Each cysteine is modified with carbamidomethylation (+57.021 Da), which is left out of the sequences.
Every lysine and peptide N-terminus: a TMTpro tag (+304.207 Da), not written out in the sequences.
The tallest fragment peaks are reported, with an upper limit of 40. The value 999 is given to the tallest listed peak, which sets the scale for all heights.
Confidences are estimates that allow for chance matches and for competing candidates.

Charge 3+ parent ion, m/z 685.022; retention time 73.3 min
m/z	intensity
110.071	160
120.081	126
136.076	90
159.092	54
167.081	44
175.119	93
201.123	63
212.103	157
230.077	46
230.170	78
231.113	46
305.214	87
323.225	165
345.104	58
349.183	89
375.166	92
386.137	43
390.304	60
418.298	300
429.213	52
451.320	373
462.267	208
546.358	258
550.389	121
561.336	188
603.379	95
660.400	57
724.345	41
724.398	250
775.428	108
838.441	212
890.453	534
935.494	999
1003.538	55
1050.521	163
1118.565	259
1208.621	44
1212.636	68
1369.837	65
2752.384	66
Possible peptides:
#1 LQGGDDLDPNYVLSSR [0.99]
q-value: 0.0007 | Protein match: Creatine kinase B-type (Ckb, P07335) | Precursor neutral mass: 2052.044 Da | Cleavage: one end was not made by the enzyme | Residues whose order the peaks leave open: none
Labelled peaks:
m/z 175.12: y1
m/z 349.18: y3
m/z 462.27: y4
m/z 561.34: y5
m/z 724.40: y6
m/z 838.44: y7
m/z 935.49: y8
m/z 1050.52: y9
m/z 418.30: b1
m/z 546.36: b2
m/z 603.38: b3
m/z 660.40: b4
m/z 775.43: b5
m/z 890.45: b6
m/z 1003.54: b7
m/z 1118.57: b8
m/z 390.30: a1
m/z 201.12: internal-LS
m/z 212.10: internal-PN
m/z 230.08: internal-GGD
m/z 345.10: internal-GGDD
m/z 375.17: internal-PNY
m/z 136.08: immonium Y
m/z 305.21: intact tag

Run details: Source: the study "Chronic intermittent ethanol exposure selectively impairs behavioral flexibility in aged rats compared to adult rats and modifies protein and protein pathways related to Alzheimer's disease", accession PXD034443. Species: Rattus norvegicus. Sample details: material: hippocampus; time: young adult (8 weeks old at start); tmt mix: ethanol gavage and water gavage rats; fraction: 18. Protease: trypsin. Note that the instrument was Q Exactive HF.